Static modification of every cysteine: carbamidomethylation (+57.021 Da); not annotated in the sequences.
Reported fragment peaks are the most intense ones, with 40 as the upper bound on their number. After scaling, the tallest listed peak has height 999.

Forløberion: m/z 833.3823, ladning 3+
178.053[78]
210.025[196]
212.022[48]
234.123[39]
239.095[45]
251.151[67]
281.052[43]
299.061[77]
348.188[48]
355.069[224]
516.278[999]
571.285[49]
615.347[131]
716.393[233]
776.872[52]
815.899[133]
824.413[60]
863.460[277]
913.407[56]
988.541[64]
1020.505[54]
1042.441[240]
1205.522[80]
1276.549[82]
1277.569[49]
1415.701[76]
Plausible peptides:
  LPGSDEWQEYASGSQFTVPANSK: good
Chemical formula: C110H160N28O39
Precursor mass error: -5.9 ppm
Intensity explained: 61%
Backbone bonds with an ion: 9 of 22
From protein: Pyrimidine/purine nucleoside phosphorylase (ppnP, Q9I3E3)
Residues: 55-77
Residues whose order the peaks leave open: L1-Q8, S12-Q15, P19-A20, N21-K23
Ions assigned: 516.278 -> y5 | 863.460 -> y8 | 1042.441 -> b9 | 716.393 -> y7 | 615.347 -> y6 | 1276.549 -> b11 | 1205.522 -> b10 | 913.407 -> b8 | 348.188 -> y3

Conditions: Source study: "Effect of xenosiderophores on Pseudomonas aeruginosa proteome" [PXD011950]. Sample origin: Pseudomonas aeruginosa PAO1. The sample: strain: PAO1; material: cell lysate; medium: iron-starvation medium. For digestion, trypsin was used. The peptides were measured on Q Exactive.